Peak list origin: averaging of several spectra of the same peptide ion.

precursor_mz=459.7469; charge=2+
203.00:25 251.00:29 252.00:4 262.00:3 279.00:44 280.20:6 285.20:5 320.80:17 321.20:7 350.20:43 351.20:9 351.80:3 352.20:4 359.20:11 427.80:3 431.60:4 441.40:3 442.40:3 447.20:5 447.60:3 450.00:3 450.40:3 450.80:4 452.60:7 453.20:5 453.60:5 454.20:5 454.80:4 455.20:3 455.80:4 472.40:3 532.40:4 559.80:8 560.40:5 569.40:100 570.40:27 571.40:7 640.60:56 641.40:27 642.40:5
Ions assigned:
y3 359.20
y4 472.40
y5 569.40
y6 640.60
y6^2+ 320.80
b2 279.00
b3 350.20
b4 447.20
b5 560.40
a2 251.00
b3 M+1 351.20
y5 M+1 570.40
y6 M+1 641.40
Leading candidate: FMAPLPSR
Confidence: 0.99
PTMs: none
Elemental formula: C42H67N11O10S
Protein's organism: Danio rerio
Residues whose order the peaks leave open: F1-M2, P6-R8

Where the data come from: Origin (species): Danio rerio. The fragments were produced by CID. MS2 resolution: low (0.5 m/z tolerance).